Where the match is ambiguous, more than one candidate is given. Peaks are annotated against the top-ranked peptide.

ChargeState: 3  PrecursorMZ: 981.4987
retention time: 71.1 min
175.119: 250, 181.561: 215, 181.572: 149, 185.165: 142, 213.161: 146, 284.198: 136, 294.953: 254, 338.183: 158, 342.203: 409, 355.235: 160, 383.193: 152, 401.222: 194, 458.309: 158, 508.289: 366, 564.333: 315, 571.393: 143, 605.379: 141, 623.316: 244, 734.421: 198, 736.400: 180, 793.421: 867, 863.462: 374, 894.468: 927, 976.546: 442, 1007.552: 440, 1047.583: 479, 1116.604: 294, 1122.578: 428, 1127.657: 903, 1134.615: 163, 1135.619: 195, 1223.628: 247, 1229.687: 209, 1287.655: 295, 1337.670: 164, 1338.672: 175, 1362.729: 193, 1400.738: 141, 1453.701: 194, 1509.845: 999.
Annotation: 175.12 [y1]; 284.20 [b2]; 338.18 [y2]; 355.24 [b3]; 508.29 [y3]; 605.38 [b5]; 623.32 [y4]; 734.42 [b6]; 736.40 [y5]; 793.42 [y6]; 863.46 [b7]; 894.47 [y7]; 976.55 [b8]; 1007.55 [y8]; 1047.58 [b9]; 1116.60 [b10-H2O]; 1122.58 [y9]; 1134.62 [b10]; 1135.62 [b10 iso1]; 1223.63 [y10]; 1229.69 [b11-H2O]; 1337.67 [y11]; 1338.67 [y11 iso1]; 1362.73 [b12]
Best candidate: LK[Acetyl]ALHEELASLDQDNTDLTGLDK[Acetyl]YR (prob. 0.90)
Modified residues: acetylation on K2 and acetylation on K23
Elemental formula: C127H204N34O46
Monoisotopic mass: 2941.4669 Da
Precursor error: +2.5 ppm
Bond coverage: 20 of 24
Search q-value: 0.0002
From protein: Sister chromatid cohesion protein PDS5 (PDS5, Q04264)
Protein positions: 32-56
Taxon: Saccharomyces cerevisiae
Residues whose order the peaks leave open: L1-K2, L4-H5, L11-D12, Q13-D14

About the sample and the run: Taxon: Saccharomyces cerevisiae. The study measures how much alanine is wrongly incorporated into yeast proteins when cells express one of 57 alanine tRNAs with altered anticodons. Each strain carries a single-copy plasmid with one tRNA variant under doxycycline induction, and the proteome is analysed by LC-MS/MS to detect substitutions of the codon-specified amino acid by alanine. Recorded for this sample: material: cells; medium: medium lacking leucine and uracil. Digested with trypsin. Recorded with HCD fragmentation (instrument: Orbitrap Eclipse).